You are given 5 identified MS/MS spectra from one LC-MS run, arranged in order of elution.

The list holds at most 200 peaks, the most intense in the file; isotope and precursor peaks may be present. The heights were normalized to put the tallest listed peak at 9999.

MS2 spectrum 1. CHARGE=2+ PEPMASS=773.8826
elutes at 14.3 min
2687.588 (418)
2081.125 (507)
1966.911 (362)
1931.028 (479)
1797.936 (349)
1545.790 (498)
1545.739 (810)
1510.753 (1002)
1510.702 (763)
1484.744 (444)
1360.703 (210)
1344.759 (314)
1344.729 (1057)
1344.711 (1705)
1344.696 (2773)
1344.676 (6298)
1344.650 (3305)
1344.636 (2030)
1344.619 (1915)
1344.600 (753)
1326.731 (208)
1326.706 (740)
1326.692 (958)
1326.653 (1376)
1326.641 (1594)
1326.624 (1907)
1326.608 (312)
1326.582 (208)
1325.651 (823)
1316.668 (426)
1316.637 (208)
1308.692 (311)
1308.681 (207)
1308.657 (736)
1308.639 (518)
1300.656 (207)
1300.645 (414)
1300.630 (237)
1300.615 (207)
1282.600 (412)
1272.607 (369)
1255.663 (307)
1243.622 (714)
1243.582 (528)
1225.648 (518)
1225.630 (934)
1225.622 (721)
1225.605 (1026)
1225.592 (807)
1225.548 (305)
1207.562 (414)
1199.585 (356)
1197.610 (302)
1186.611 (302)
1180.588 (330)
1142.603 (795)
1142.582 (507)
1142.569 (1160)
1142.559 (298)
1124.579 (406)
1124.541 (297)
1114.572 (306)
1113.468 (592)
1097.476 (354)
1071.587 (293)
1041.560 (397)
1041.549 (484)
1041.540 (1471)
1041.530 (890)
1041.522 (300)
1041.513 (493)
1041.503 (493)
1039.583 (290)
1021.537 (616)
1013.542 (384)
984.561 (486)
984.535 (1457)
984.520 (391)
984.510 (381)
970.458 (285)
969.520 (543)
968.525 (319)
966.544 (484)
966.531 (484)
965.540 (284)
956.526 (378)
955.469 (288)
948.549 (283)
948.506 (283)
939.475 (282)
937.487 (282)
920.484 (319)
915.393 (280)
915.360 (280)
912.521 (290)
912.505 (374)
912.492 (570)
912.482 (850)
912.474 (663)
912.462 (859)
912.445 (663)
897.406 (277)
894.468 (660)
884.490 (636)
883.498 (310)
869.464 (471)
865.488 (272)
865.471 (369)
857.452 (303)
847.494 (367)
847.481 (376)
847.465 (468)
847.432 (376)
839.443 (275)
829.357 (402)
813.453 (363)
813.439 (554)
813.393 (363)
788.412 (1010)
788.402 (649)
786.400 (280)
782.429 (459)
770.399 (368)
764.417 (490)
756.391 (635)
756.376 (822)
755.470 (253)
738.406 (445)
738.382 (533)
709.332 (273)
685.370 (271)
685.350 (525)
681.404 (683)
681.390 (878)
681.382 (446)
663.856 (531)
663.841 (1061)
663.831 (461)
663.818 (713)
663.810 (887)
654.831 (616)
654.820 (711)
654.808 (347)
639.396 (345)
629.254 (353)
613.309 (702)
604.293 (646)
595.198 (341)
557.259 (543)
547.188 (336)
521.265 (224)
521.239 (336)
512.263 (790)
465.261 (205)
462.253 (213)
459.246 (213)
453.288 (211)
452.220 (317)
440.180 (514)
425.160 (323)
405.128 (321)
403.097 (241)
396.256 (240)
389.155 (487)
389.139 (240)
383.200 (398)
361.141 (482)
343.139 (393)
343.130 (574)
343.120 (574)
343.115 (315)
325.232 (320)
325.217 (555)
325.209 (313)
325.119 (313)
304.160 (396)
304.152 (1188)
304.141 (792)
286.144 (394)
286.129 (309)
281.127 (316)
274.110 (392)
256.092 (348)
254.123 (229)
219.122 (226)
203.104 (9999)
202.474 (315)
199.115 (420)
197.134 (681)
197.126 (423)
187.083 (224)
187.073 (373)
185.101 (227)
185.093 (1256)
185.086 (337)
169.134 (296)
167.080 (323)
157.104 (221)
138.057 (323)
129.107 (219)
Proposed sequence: ADSSPVKAGVETTTPS
ID confidence: near certain
Ion assignments: 185.093 y2-H2O+, 187.073 b2+, 203.104 y2+, 256.092 b3-H2O+, 274.110 b3+, 286.144 y3-H2O+, 304.152 y3+, 343.120 b4-H2O+, 361.141 b4+, 396.256 internal-PVKA, 440.180 b5-H2O+, 453.288 internal-PVKAG, 512.263 b11-H2O++, 521.265 b11++, 557.259 b6+, 613.309 b13-H2O++, 663.831 b14-H2O++, 685.350 b7+, 738.382 y15++, 756.391 b8+, 813.393 b9+, 884.490 a10+, 894.468 b10-H2O+, 912.482 b10+, 1013.542 a11+, 1041.513 b11+, 1071.587 y11-H2O+, 1114.572 a12+, 1124.579 b12-H2O+, 1142.569 b12+, 1186.611 y12+, 1225.605 b13-H2O+, 1243.622 b13+, 1255.663 y13-H2O+, 1316.668 a14+, 1326.653 b14-H2O+, 1344.676 b14+, 1360.703 y14+

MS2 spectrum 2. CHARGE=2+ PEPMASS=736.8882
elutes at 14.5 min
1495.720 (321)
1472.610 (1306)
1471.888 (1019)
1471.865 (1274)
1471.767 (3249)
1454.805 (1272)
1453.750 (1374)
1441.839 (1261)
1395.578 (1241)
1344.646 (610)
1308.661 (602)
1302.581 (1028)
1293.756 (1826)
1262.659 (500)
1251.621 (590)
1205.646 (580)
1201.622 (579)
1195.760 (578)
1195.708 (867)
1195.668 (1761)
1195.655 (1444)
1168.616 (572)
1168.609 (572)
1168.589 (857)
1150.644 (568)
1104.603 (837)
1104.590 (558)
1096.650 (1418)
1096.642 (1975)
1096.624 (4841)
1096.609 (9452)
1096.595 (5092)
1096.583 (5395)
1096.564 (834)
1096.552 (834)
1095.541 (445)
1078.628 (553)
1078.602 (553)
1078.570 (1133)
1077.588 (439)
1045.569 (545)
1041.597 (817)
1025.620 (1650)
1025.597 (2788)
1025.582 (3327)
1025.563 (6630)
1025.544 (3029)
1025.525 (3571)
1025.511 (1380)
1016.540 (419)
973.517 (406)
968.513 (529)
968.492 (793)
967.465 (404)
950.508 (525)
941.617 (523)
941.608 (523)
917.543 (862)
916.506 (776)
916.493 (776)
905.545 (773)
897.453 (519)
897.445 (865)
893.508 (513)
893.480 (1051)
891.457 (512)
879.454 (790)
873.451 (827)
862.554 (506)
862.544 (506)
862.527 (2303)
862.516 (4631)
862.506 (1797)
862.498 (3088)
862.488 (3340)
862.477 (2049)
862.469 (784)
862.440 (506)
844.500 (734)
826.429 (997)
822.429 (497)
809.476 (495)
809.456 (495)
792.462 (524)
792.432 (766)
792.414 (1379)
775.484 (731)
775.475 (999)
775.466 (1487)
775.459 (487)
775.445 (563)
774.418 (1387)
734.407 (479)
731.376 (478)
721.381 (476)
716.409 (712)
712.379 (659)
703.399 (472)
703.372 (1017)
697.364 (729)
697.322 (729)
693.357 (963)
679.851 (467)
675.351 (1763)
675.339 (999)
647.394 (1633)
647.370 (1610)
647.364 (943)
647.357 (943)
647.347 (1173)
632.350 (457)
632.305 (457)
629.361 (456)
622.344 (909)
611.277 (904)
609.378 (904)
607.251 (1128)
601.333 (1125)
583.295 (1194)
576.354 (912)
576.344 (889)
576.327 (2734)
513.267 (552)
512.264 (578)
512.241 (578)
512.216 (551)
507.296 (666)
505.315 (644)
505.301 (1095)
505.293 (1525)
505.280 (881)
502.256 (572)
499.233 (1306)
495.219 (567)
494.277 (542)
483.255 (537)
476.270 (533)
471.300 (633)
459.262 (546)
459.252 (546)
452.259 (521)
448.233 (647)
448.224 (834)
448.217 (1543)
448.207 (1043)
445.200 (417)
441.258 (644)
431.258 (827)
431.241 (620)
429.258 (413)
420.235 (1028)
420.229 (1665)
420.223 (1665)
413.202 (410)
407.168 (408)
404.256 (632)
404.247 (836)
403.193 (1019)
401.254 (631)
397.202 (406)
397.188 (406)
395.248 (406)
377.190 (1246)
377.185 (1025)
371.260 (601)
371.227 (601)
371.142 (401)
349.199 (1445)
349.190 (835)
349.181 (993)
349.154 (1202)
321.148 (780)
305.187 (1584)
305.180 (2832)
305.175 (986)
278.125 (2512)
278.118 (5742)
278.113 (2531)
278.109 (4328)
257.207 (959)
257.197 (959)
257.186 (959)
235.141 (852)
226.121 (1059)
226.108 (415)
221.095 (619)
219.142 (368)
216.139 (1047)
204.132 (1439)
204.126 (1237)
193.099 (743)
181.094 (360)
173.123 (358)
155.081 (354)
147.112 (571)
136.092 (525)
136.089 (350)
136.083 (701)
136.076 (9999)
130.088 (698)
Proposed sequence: GGYVAYSKAATVTGK
ID confidence: near certain
Ion assignments: 130.088 y1-NH3+, 136.076 Y immonium, 147.112 y1+, 204.132 y2+, 278.113 b3+, 305.180 y3+, 349.190 a4+, 377.185 b4+, 404.247 y4+, 420.223 a5+, 448.217 b5+, 505.301 y5+, 576.327 y6+, 611.277 b6+, 629.361 y7-H2O+, 647.370 y7+, 775.466 y8+, 844.500 y9-H2O+, 862.498 y9+, 897.445 b9+, 968.492 b10+, 1025.563 y10+, 1078.570 y11-H2O+, 1096.595 y11+, 1168.589 b12+, 1195.668 y12+, 1251.621 b13-H2O+, 1308.661 b14-H2O+

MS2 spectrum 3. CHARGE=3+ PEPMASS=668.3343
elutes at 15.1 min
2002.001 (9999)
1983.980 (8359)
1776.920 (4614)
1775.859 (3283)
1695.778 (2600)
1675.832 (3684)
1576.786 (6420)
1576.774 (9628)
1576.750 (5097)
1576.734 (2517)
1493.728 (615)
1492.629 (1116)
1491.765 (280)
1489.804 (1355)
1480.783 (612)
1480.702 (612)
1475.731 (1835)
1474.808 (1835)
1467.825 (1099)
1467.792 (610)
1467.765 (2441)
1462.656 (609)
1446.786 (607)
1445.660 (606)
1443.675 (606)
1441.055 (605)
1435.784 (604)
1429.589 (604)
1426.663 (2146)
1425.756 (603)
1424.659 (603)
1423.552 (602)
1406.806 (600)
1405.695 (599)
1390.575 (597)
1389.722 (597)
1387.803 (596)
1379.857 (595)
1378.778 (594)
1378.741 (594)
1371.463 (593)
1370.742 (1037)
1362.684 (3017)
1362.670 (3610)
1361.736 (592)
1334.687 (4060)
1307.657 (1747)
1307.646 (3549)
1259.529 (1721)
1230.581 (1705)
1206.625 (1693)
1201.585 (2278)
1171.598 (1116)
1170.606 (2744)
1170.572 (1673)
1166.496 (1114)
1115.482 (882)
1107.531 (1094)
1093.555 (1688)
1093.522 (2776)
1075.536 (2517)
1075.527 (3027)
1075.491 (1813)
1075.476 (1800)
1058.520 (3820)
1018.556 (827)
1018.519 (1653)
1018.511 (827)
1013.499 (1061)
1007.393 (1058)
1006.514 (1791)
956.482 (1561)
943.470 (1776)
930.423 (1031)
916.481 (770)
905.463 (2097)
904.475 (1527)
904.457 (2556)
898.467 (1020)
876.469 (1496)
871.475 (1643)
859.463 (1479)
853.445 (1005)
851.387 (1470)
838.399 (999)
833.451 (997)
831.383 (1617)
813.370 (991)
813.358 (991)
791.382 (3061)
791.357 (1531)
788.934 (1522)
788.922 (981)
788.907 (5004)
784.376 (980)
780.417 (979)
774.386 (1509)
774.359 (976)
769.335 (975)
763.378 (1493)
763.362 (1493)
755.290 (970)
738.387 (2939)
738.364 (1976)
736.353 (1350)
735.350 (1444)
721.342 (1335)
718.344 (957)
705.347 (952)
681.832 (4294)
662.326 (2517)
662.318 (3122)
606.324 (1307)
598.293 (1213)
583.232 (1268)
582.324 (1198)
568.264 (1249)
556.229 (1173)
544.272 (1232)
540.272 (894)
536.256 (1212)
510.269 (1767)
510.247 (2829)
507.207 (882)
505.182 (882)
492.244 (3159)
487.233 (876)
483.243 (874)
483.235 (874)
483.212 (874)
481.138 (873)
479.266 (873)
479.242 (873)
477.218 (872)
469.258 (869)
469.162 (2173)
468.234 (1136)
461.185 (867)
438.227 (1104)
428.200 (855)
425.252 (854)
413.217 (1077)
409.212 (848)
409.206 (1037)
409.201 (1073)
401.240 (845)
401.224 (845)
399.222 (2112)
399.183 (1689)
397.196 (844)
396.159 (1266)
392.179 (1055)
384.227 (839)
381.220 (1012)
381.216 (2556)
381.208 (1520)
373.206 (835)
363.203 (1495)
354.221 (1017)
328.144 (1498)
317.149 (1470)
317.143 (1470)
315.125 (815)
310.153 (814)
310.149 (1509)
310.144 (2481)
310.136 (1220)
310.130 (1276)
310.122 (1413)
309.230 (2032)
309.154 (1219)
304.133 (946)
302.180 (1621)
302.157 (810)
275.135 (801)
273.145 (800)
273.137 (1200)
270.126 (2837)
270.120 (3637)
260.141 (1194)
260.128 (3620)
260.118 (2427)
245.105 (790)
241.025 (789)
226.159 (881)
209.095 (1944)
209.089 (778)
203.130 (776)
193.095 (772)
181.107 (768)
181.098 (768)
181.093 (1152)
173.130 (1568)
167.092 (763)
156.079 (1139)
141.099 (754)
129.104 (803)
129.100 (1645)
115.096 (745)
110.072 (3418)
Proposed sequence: EPTVTISPSRTEALNHHN
ID confidence: very likely
Ion assignments: 110.072 H immonium, 209.095 b2-H2O+, 270.120 y2+, 309.154 y5-NH3++, 310.136 b3-H2O+, 328.144 b3+, 399.222 internal-PTVT, 401.240 internal-VTIS, 409.212 b4-H2O+, 468.234 y8++, 510.247 b5-H2O+, 662.326 p-H2O+++, 681.832 y12++, 705.347 y6+, 738.364 y13++, 788.907 y14++, 838.399 y15++, 1362.670 y12+, 1475.731 y13+, 1576.786 y14+, 1675.832 y15+, 1776.920 y16+

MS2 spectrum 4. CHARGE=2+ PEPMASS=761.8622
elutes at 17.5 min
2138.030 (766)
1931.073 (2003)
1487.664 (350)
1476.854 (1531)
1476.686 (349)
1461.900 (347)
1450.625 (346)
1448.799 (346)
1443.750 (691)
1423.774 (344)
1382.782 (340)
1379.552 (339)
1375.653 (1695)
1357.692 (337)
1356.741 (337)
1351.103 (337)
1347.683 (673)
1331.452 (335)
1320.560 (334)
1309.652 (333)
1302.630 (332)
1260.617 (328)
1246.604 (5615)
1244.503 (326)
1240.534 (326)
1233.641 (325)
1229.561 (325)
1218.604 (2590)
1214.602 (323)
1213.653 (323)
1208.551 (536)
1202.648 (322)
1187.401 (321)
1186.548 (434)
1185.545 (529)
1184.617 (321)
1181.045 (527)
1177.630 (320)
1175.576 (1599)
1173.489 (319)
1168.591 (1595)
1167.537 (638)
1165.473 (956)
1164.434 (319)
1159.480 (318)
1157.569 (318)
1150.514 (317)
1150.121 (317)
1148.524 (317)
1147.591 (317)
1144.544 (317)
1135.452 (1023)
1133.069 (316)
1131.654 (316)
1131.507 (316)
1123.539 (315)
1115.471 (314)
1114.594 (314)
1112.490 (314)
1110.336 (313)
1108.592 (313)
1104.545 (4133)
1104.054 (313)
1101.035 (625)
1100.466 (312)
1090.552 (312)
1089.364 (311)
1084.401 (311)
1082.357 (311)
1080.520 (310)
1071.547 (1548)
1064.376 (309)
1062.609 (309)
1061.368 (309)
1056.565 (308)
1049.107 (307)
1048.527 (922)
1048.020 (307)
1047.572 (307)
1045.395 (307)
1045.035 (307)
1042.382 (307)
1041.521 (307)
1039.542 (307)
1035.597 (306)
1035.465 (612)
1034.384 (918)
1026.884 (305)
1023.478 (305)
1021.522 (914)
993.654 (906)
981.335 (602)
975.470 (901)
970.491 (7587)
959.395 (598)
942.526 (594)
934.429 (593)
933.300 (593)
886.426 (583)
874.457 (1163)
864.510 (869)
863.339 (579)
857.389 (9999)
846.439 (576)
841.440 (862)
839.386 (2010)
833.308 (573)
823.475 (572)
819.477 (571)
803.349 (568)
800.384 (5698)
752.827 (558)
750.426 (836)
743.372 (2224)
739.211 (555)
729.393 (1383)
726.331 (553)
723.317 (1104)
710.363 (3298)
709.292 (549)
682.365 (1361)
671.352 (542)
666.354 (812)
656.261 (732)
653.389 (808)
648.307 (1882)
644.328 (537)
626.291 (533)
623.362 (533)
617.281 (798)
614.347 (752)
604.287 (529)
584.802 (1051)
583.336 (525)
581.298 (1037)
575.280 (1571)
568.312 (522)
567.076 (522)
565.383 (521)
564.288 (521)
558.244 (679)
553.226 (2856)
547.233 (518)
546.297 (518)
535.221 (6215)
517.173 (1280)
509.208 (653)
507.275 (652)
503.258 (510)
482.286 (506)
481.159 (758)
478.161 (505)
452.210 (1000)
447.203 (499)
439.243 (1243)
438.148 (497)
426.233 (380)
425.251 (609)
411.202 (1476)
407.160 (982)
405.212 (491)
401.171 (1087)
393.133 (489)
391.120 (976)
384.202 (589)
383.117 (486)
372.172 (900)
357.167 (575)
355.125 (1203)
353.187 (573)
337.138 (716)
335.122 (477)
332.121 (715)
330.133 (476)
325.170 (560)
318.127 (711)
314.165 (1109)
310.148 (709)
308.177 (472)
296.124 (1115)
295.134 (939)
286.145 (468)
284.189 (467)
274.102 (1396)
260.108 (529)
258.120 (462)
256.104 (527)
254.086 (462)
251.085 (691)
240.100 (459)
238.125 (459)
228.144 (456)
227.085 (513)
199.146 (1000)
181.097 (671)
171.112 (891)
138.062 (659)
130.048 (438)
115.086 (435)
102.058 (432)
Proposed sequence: [Gln->pyro-Glu]-QQDPTLGGPARAAEE
ID confidence: near certain
Ion assignments: 130.048 y1-H2O+, 171.112 internal-LG, 228.144 internal-AR, 240.100 b2+, 330.133 y3-H2O+, 355.125 b3+, 401.171 y4-H2O+, 426.233 internal-PTLGG, 535.221 b5-H2O+, 553.226 b5+, 558.244 y5-NH3+, 575.280 y5+, 584.802 y12++, 648.307 b6-H2O+, 723.317 b7+, 726.331 y7-NH3+, 743.372 y7+, 800.384 y8+, 839.386 y9-H2O+, 857.389 y9+, 970.491 y10+, 1071.547 y11+, 1104.545 b11+, 1147.591 a12+, 1157.569 b12-H2O+, 1168.591 y12+, 1175.576 b12+, 1218.604 a13+, 1229.561 b13-NH3+, 1246.604 b13+, 1375.653 b14+

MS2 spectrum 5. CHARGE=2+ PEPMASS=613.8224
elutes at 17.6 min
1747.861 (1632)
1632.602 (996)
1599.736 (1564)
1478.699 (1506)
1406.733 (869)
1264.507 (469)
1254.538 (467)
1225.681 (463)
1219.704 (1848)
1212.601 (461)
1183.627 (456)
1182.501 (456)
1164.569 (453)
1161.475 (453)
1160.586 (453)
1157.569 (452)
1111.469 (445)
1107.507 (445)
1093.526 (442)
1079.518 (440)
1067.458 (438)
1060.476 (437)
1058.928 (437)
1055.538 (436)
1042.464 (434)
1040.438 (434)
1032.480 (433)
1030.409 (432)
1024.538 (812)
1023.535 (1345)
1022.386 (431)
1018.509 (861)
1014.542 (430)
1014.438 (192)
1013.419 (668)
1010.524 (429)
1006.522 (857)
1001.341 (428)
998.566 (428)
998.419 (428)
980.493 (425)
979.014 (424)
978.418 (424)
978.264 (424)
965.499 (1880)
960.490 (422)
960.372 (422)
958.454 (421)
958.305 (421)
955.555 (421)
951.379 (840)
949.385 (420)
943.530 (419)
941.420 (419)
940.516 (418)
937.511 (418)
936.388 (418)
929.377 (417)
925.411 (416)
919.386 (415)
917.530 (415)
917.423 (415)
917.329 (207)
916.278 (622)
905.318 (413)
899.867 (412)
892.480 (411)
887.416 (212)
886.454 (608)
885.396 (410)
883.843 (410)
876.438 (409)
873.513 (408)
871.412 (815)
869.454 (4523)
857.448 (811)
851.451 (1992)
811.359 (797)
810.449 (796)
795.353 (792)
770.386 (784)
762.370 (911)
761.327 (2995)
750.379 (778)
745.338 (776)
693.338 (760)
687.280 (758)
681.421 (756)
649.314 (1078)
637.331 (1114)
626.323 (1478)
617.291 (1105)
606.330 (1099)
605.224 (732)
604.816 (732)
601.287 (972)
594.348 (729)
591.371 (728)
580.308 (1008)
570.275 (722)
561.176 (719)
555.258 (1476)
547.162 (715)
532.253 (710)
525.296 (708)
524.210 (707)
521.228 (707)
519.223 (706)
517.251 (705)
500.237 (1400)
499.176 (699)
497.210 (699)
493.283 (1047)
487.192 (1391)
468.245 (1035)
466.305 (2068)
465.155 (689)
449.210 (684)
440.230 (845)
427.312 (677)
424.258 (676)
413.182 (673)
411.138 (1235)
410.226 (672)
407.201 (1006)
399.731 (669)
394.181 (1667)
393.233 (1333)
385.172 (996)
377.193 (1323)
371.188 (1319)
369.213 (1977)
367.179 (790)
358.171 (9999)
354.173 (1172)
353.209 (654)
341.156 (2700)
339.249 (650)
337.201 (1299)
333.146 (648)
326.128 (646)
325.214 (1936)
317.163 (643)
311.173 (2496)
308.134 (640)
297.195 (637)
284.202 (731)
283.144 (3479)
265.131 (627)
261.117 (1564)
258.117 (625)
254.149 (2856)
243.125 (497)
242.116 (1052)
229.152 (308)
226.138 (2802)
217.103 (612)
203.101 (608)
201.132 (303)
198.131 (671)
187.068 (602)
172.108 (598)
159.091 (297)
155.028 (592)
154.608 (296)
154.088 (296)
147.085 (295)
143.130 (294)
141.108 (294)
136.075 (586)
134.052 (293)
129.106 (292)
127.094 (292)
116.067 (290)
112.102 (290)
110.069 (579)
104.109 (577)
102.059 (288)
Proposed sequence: GPVVIGSTSAPGQG
ID confidence: near certain
Ion assignments: 187.068 y2-NH3+, 254.149 b3+, 261.117 y3+, 341.156 y4-NH3+, 353.209 b4+, 354.173 internal-APGQ, 358.171 y4+, 466.305 b5+, 604.816 p-H2O++, 617.291 y7+, 687.280 y8-NH3+, 761.327 y9+, 851.451 b10-H2O+, 869.454 b10+, 1023.535 b12+, 1024.538 b12+ iso1, 1055.538 y12-NH3+

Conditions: The sample was sourced from Homo sapiens. Conditions of this sample: run type: fraction series; strain: IHW09043; material: HLA-homozygous B lymphoblastoid cells; medium: RPMI with 15% fetal bovine serum and sodium pyruvate; extract: HLA-DQ-bound peptides (SPVL3 antibody affinity eluate); fraction: RP-HPLC fraction 17. Undigested sample; no protease applied. The experiment used TripleTOF 5600 as its mass spectrometer.